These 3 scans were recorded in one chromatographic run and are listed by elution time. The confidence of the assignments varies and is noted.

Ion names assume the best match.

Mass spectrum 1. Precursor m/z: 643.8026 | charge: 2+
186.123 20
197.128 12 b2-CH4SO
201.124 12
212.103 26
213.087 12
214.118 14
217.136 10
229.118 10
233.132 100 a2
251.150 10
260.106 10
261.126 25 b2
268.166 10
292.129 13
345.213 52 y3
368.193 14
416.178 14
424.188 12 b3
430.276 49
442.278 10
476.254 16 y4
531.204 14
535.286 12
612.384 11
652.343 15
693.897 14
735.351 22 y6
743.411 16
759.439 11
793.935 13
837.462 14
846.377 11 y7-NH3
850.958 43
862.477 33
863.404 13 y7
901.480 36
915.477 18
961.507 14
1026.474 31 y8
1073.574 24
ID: M(ox)IYQMQMPTK
Match confidence: firm, 99%
Bonds covered: 5 of 9; Protein's organism: Chlorobaculum tepidum; Order not fixed by the main ion series: M1-I2, M5-Q6, P8-K10

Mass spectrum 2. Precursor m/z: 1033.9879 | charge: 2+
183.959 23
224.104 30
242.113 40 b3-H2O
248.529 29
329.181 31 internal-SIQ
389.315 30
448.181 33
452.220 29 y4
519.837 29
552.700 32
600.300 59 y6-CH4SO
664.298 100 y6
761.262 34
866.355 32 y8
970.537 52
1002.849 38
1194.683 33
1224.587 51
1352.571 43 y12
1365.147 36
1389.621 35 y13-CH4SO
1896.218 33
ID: ATSIQLTPEM(ox)LSDPDAM(ox)SK
Match confidence: tentative, 60%
Alternative assignments: something else (tentative, 40%)

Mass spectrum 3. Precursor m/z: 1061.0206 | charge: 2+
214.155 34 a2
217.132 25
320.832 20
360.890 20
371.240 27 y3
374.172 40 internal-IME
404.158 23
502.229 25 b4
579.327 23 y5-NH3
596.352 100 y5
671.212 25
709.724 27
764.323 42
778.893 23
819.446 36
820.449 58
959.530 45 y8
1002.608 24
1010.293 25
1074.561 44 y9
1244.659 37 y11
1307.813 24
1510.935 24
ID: QIMELM(ox)DAVDSYIPQPVR
Match confidence: good, 90%
Bonds covered: 6 of 17; Protein's organism: Chlorobaculum tepidum; Order not fixed by the main ion series: Q1-E4, L5-D7, A8-V9, S11-I13, P14-Q15, P16-R18

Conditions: The specimen is from Chlorobaculum tepidum TLS. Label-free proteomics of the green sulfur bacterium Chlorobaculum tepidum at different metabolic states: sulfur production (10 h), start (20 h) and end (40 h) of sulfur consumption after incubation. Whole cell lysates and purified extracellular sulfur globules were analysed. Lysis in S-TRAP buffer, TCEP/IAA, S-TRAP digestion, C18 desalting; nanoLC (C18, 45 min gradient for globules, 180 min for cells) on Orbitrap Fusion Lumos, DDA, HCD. Sample details: material: whole cell lysate; time: 40 hours post incubation. Protease: trypsin. The technique used to fragment the peptides was HCD.